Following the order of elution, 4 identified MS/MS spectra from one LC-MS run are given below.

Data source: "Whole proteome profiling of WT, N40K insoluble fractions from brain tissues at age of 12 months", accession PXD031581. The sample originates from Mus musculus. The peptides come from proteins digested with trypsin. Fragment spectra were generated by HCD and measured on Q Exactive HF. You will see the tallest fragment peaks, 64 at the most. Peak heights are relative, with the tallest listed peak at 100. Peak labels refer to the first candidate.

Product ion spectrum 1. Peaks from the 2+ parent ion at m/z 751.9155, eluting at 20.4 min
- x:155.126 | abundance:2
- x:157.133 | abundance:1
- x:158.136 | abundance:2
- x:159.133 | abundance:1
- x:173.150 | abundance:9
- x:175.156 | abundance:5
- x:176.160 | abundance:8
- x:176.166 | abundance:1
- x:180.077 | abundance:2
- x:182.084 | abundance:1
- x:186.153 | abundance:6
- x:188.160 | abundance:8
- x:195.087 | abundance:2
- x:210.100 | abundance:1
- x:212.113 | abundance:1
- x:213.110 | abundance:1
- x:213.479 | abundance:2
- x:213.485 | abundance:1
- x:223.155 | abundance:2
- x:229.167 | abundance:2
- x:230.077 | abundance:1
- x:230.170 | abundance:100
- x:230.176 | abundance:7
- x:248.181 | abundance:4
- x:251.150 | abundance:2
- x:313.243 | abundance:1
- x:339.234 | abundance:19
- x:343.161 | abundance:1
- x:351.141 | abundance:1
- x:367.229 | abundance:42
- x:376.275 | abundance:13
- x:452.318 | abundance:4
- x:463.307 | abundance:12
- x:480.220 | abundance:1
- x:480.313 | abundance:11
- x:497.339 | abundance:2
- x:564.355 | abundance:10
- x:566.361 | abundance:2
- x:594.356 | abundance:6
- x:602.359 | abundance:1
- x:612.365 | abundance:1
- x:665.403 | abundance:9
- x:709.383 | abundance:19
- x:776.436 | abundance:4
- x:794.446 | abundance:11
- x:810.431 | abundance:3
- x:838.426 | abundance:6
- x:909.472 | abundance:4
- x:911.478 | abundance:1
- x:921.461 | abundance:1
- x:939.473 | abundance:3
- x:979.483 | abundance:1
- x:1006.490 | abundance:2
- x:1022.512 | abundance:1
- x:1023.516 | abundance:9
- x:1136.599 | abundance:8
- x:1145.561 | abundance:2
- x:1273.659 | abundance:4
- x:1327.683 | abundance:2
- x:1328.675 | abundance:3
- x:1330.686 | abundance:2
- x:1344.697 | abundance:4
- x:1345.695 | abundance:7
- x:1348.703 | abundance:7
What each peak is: 230.08 = int ND; 230.17 = whole tag; 339.23 = a1; 343.16 = int LND; 367.23 = b1; 376.28 = y1; 452.32 = a2; 463.31 = y2; 480.31 = b2; 564.36 = y3; 566.36 = a3; 594.36 = b3; 665.40 = y4; 709.38 = b4; 776.44 = y5-H2O; 794.45 = y5; 810.43 = a5; 838.43 = b5; 909.47 = y6; 911.48 = a6; 921.46 = b6-H2O; 939.47 = b6; 1006.49 = y7-NH3; 1022.51 = b7-H2O; 1023.52 = y7; 1136.60 = y8
Match: (tmt)-HLNDETTSK(tmt)
Match confidence: 99%

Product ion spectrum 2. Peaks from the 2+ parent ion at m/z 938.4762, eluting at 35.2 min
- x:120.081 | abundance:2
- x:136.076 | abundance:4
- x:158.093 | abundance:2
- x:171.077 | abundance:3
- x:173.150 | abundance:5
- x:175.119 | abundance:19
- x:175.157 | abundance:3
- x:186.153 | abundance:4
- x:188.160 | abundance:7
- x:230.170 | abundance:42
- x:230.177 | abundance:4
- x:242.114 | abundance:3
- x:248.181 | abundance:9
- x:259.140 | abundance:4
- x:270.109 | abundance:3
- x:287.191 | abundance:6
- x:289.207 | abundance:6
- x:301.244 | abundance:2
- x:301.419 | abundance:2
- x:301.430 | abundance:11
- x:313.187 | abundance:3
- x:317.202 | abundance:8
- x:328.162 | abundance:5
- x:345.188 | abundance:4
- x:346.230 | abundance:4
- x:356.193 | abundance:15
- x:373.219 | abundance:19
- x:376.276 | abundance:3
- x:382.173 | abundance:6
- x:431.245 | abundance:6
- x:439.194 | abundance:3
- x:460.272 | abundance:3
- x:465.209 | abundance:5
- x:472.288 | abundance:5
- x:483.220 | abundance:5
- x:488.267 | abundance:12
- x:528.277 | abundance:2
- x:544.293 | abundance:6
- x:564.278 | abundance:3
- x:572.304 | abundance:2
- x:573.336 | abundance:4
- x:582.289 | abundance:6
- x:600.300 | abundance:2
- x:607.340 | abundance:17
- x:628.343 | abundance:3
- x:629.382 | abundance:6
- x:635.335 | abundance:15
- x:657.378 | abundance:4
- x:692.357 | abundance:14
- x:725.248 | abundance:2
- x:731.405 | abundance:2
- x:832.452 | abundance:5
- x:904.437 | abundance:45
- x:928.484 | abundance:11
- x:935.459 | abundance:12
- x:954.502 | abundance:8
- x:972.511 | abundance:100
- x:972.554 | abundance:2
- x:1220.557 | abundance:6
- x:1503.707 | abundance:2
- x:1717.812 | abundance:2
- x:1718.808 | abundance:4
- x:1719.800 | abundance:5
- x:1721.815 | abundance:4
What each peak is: 120.08 = F immonium; 158.09 = y1-NH3; 175.12 = y1; 230.17 = whole tag; 242.11 = int PGS; 259.14 = y2-NH3; 270.11 = int GPD; 289.21 = a1; 317.20 = b1; 346.23 = a2; 356.19 = y3-NH3; 373.22 = y3; 431.25 = b3; 460.27 = a4; 472.29 = y4; 488.27 = b4; 573.34 = y5; 607.34 = a5; 635.34 = b5; 692.36 = b6; 731.41 = y7; 904.44 = b8; 954.50 = y10-H2O; 972.51 = y10
Match: (tmt)-SGGGFGPDPGSGTTVPTR
Match confidence: 99%

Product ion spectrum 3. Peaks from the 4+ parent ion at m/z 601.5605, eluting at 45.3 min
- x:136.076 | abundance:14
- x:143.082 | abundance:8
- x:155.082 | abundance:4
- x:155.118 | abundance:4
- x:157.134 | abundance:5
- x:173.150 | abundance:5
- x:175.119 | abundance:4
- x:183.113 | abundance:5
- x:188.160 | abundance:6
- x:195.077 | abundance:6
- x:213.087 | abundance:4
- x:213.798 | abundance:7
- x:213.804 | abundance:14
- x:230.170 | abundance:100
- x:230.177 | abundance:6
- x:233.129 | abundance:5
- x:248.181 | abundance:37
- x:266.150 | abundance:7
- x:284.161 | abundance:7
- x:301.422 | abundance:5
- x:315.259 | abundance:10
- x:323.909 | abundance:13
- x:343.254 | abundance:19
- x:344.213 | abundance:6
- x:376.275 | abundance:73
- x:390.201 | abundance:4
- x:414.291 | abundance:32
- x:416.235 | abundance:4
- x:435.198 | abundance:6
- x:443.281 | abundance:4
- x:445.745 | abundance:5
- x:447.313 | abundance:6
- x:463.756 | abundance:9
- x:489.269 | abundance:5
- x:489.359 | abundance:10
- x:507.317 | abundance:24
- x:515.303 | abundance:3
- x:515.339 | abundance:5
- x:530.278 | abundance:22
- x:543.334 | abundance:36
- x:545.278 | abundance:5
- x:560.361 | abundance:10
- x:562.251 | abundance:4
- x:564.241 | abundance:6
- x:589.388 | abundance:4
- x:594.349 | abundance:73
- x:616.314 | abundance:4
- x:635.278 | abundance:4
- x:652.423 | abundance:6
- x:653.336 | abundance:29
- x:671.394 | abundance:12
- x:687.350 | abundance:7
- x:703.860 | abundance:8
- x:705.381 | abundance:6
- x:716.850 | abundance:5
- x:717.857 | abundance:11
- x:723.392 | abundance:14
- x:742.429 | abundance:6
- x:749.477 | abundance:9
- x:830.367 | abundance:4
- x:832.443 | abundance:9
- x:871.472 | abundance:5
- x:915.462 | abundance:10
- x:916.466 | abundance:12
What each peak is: 136.08 = Y immonium; 230.17 = whole tag; 315.26 = a1; 343.25 = b1; 376.28 = y1; 414.29 = b2; 435.20 = int RYD; 507.32 = y2; 515.34 = a3; 543.33 = b3; 564.24 = int ERYD; 594.35 = y3; 653.34 = b9++; 671.39 = b4; 705.38 = y4-H2O; 717.86 = b10++; 723.39 = y4; 742.43 = b5; 871.47 = b6
Match: (tmt)-LAEQAERYDEM(ox)VESMK(tmt)
Match confidence: 90%
Looks chimeric with: (tmt)-ADEAALDHPYLK(tmt) (3+), giving 416.24 = b2; 489.36 = y2; 545.28 = b3; 616.31 = b4; 652.42 = y3; 687.35 = b5; 749.48 = y4; 915.46 = b7

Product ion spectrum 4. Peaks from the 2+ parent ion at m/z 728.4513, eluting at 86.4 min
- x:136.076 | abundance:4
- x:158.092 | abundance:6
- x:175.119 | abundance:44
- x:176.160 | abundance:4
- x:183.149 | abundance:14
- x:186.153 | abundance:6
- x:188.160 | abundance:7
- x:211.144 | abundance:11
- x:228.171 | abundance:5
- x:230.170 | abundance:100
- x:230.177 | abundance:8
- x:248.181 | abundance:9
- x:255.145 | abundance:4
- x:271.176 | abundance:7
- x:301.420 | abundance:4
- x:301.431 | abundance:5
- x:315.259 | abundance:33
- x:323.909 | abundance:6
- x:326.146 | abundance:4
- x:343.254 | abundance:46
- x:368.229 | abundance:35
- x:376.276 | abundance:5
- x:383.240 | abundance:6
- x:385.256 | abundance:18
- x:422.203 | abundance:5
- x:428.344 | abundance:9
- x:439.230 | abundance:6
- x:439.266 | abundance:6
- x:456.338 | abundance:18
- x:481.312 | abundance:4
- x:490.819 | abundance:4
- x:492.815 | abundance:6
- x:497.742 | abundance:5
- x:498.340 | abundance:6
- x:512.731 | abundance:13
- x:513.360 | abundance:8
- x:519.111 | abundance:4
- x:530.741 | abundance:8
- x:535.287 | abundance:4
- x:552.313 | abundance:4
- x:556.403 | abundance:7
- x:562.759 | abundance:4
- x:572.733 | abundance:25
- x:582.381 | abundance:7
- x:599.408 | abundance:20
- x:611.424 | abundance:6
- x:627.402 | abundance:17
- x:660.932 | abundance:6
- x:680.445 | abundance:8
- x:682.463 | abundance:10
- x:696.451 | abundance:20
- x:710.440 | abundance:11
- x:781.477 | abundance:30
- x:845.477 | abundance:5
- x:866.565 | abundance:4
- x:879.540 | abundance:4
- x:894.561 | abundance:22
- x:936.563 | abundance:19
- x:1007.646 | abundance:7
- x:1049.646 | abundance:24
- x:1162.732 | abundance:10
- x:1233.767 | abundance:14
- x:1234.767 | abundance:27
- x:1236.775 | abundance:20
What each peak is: 158.09 = y1-NH3; 175.12 = y1; 230.17 = whole tag; 271.18 = y2-NH3; 315.26 = a1; 343.25 = b1; 368.23 = y3-NH3; 385.26 = y3; 428.34 = a2; 456.34 = b2; 481.31 = y4-NH3; 498.34 = y4; 513.36 = b3; 599.41 = a4; 611.42 = y5; 627.40 = b4; 682.46 = y6; 696.45 = p-CH4SO++; 710.44 = b5-CH4SO; 781.48 = b6-CH4SO; 845.48 = b6; 879.54 = y8-CH4SO; 894.56 = b7-CH4SO; 936.56 = y9-CH4SO; 1007.65 = b8-CH4SO; 1049.65 = y10-CH4SO
Match: (tmt)-LIGNM(ox)ALLPLR
Match confidence: 99%